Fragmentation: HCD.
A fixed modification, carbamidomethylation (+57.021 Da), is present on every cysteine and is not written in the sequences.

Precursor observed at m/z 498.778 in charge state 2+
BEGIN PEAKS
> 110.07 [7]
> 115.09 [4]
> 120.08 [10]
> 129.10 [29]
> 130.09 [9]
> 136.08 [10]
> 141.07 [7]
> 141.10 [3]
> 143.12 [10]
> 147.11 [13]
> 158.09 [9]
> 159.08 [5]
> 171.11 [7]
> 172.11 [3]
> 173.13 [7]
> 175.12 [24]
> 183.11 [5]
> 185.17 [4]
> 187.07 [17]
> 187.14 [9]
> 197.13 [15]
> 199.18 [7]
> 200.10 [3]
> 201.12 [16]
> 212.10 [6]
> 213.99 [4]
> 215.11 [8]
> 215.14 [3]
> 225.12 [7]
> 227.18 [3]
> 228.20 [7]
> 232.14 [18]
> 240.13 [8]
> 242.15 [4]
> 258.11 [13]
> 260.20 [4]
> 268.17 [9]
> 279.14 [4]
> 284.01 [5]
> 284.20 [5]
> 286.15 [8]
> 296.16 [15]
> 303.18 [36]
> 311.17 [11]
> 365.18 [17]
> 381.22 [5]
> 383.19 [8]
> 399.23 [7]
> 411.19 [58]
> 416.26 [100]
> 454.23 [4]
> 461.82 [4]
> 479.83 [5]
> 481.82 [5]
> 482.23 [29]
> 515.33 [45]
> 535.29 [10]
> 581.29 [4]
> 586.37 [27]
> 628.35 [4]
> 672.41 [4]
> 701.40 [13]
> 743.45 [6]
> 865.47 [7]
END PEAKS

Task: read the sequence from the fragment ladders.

The precursor at m/z 498.778 with charge 2+ has a neutral mass of 995.541 Da.

From the C-terminus, the y series, with water plus one proton (19.018) as its origin:
y1 175.12: +156.10 = R
y2 232.14: +57.02 = G
y3 303.18: +71.04 = A
y4 416.26: +113.08 = L/I
y5 515.33: +99.07 = V
y6 586.37: +71.04 = A
y7 701.40: +115.03 = D
The whole peptide (MH+) lies 295.15 above the last y ion, matching residues left unassigned

With a proton (1.007) as the starting point, the b ladder from the N-terminus reads:
b 225.12: +224.11 = residues left unassigned
b 296.16: +71.04 = A
b 411.19: +115.03 = D
b 482.23: +71.04 = A
b 581.29: +99.06 = V

That gives [gap 224.11]ADAVLAGR; these steps do not settle the rest. L is written for L/I.

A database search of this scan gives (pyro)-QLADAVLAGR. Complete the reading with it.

- (pyro)-QL: calculated 224.116, observed 224.11
Its calculated mass is 995.540 Da, and the precursor gives 995.541.

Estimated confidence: 99%
Labelled peaks:
- y(1), 175.12
- y(2), 232.14
- y(3), 303.18
- y(4), 416.26
- y(5), 515.33
- y(6), 586.37
- y(7), 701.40
- b(2), 225.12
- b(3), 296.16
- b(4), 411.19
- b(5), 482.23
- b(6), 581.29
- y(1)-NH3, 158.09
- y(2)-NH3, 215.11
- y(3)-NH3, 286.15
- y(4)-NH3, 399.23
- b(3)-NH3, 279.14
- a(2), 197.13
- a(3), 268.17
- a(4), 383.19
- a(5), 454.23
- internal-AV-CO, 143.12
- internal-AD-CO, 159.08
- internal-AV, 171.11
- internal-AD, 187.07
- internal-LAG, 242.15
- internal-ADA, 258.11
- internal-AVL, 284.20